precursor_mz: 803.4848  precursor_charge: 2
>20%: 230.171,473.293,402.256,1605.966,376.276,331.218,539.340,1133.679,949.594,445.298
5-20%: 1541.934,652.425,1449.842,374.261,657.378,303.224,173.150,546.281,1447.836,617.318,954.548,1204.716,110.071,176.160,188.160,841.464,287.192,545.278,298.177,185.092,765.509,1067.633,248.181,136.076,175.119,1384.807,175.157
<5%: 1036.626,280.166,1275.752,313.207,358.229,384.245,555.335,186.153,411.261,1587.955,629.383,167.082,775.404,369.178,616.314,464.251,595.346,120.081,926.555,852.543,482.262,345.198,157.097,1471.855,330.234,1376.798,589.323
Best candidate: [TMT6plex]-TAAPSPSLLYK[TMT6plex]
Confidence: almost certain, 99%
Modified residues: a TMT 6/10/11-plex tag on the N-terminus and a TMT 6/10/11-plex tag on K11 | Elemental formula: C69[13C]8H126N14[15N]2O20 | Bond coverage: 10 of 10 | From protein: Death-inducer obliterator 1 (DIDO1, Q9BTC0) | Location: 519-529 | Organism: Homo sapiens
Matched peaks: {"230.17": "cleaved tag", "473.29": "b3", "402.26": "b2", "1605.97": "parent", "376.28": "y1", "331.22": "b1", "539.34": "y2", "1133.68": "y8", "949.59": "y6", "445.30": "a3", "652.43": "y3", "374.26": "a2", "657.38": "b5", "303.22": "a1", "954.55": "b8", "1204.72": "y9", "841.46": "b7", "298.18": "int. PSL", "185.09": "int. PS", "765.51": "y4", "1067.63": "b9", "136.08": "imm. Y", "1036.63": "y7", "280.17": "int. PSL-H2O", "1275.75": "y10", "384.25": "b2-H2O", "411.26": "int. PSLL", "629.38": "a5", "167.08": "int. PS-H2O", "369.18": "int. PSPS", "595.35": "int. PSPSLL", "926.56": "a8", "852.54": "y5", "482.26": "int. PSPSL", "157.10": "int. PS-CO"}

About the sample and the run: The analysed material came from Homo sapiens. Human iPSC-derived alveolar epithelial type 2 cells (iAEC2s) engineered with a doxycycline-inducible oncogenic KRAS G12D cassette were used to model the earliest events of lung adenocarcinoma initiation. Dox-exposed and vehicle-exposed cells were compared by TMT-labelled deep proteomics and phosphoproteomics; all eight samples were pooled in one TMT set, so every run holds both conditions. Experimental condition: strain: iPSC line with NKX2-1 GFP and SFTPC tdTomato reporters; material: iPSC-derived alveolar epithelial type 2 cells; genotype: doxycycline-inducible KRAS G12D in AAVS1; extract: whole proteome; tmt mix: doxycycline vs vehicle. Cleaved with trypsin. Tandem mass spectra were obtained on Q Exactive HF-X. The software merged each recognised isotope cluster into one peak at charge 1.